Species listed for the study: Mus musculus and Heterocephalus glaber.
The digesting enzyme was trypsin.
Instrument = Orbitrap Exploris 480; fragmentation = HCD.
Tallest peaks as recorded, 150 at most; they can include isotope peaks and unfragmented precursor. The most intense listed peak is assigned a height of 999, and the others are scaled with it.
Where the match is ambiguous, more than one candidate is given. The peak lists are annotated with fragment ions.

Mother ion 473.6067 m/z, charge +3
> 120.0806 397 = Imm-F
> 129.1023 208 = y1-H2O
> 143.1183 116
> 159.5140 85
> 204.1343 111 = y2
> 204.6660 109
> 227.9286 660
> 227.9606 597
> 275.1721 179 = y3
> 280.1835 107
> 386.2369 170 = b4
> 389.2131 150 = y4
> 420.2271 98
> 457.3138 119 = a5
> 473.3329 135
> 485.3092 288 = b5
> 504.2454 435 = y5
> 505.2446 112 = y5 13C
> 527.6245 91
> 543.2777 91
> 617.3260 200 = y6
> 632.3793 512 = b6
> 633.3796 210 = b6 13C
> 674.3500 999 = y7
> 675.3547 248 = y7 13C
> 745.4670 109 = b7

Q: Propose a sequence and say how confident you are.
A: SGKLVFLGLDNAGK, high, 99%

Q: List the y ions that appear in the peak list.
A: y2, y3, y4, y5, y6 and y7.